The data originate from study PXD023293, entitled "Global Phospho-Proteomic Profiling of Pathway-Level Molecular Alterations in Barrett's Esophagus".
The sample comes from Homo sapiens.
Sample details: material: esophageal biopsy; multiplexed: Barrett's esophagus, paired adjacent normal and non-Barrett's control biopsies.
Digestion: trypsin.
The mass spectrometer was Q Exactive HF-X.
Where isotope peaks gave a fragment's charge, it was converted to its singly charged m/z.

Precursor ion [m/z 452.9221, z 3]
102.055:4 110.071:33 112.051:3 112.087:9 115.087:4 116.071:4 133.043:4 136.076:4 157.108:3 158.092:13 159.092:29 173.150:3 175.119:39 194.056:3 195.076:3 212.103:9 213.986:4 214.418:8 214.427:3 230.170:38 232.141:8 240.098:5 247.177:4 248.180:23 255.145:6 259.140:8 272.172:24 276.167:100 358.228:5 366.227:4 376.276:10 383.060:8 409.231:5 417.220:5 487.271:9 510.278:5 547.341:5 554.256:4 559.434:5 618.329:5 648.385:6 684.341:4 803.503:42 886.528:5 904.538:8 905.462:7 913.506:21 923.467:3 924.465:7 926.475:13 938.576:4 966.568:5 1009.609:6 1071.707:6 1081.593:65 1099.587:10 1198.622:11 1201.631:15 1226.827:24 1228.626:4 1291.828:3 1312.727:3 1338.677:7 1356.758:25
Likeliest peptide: [TMT6plex]-K[TMT6plex]TDYDTR
ID confidence: good, 85%
Chemical formula: C53[13C]8H99N13[15N]2O19; Share of listed intensity explained: 47%; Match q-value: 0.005; From protein: E3 ubiquitin-protein ligase RBBP6 (RBBP6, Q7Z6E9); Location: 1474-1480; Neutral mass: 1355.744 Da
Annotated peaks: {"175.119": "y1 +R", "276.167": "y2 +T", "554.256": "y4 +YD", "803.503": "b3 +[TMT6plex]-K[TMT6plex]TD", "966.568": "b4 +Y", "1081.593": "b5 +D", "157.108": "y1-H2O", "158.092": "y1-NH3", "259.140": "y2-NH3", "559.434": "a1", "938.576": "a4", "1356.758": "parent", "112.087": "imm R-NH3", "136.076": "imm Y", "230.170": "tag ion"}